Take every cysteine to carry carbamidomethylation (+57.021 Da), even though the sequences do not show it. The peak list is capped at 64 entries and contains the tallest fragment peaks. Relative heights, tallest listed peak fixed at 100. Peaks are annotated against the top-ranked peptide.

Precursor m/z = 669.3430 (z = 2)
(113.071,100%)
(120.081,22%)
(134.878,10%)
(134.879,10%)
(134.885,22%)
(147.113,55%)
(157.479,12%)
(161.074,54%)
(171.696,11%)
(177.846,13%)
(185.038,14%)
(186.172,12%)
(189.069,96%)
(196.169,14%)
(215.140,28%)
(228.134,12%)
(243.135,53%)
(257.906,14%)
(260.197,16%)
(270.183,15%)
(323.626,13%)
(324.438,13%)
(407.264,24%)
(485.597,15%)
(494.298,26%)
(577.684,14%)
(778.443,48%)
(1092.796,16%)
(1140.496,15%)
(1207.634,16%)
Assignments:
- 120.081: imm. F
- 147.113: y1
- 161.074: a2
- 189.069: b2
- 215.140: int LE-CO
- 228.134: int NL
- 243.135: int LE
- 260.197: y2
- 407.264: y3
- 494.298: y4
- 778.443: y7
Rank 1: GMLEEGNLSFLK
Probability correct: 0.99
Modifications: none
Calculated monoisotopic mass: 1336.6697 Da
Precursor error: +1.3 ppm
Intensity explained: 55%
Backbone bonds with an ion: 6 of 11
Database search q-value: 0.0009
Source protein: Caspase-8 (Casp8, O89110)
Precursor neutral mass: 1336.671 Da
Stretches of unproven order: G1-M2, L3-E5, G6-L8

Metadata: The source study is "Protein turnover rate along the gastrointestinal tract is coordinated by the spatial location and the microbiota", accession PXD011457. This one is from Mus musculus. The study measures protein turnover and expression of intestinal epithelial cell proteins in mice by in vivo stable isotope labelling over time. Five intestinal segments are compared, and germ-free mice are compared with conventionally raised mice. Conditions of this sample: treatment: germ-free. The peptides come from proteins digested with trypsin. Fragmentation type: HCD.